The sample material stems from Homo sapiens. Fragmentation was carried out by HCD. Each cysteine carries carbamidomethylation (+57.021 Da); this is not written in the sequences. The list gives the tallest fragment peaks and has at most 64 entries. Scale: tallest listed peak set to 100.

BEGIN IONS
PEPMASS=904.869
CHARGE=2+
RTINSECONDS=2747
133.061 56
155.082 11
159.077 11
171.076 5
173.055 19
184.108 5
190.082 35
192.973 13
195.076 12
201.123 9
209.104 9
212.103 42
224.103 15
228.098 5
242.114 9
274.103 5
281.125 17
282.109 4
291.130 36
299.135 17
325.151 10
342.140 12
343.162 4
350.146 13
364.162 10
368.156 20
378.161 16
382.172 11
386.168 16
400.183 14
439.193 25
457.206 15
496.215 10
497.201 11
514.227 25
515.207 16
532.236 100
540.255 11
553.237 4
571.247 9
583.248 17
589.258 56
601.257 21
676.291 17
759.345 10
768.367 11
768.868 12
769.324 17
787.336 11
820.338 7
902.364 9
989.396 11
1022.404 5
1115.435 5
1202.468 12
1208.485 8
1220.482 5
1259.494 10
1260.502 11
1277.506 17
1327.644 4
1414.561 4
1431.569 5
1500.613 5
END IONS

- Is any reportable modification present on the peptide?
  Yes, the peptide carries deamidation on N9.

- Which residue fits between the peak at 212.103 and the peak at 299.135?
  Here the gap is 87.032, a match for serine (S) with its residue mass of 87.032.

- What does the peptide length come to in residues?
  20 amino acid residues.

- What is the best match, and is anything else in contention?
  NPSSAGSWN(+0.98)SGSSGPGSTGN (confidence 0.99)

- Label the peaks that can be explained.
  532.236 y_6+
589.258 y_7+
133.061 y_1+
212.103 b_2+
291.130 y_3+
190.082 y_2+
514.227 b_6+
439.193 b_5-H2O+
601.257 b_7+
368.156 b_4-H2O+
173.055 y_2-NH3+
769.324 b_8-H2O+
281.125 b_3-H2O+
1277.506 b_14+
676.291 y_8+
583.248 b_7-H2O+
299.135 b_3+
386.168 b_4+
378.161 y_4+
515.207 y_6-NH3+
457.206 b_5+
224.103 internal SGP-H2O
400.183 internal PSSAG
195.076 b_2-NH3+
1202.468 b_13-H2O+
787.336 b_8+
497.201 b_6-NH3+
989.396 b_10+
1260.502 b_14-H2O+ M+1
159.077 internal SA
155.082 internal GP
759.345 a_8+
1259.494 b_14-H2O+
496.215 b_6-H2O+
571.247 y_7-H2O+
242.114 internal SGP
902.364 b_9+
1208.485 y_13+
820.338 y_10+
1220.482 b_13+
1022.404 y_12+
1431.569 b_16+
1500.613 b_17-H2O+
274.103 y_3-NH3+
1115.435 b_12-H2O+
184.108 a_2+
343.162 internal PSSA
282.109 b_3-NH3+
1414.561 b_16-NH3+

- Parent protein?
  Fibrinogen alpha chain (FGA, P02671), residues 288 to 307.

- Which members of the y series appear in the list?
  y1, y2, y3, y4, y6, y7, y8, y10, y12 and y13.

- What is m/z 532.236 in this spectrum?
  It is y_6+ at m/z 532.236: the last 6 residues (PGSTGN), charge 1+.

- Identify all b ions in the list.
  b2, b3, b4, b5, b6, b7, b8, b9, b10, b13, b14 and b16.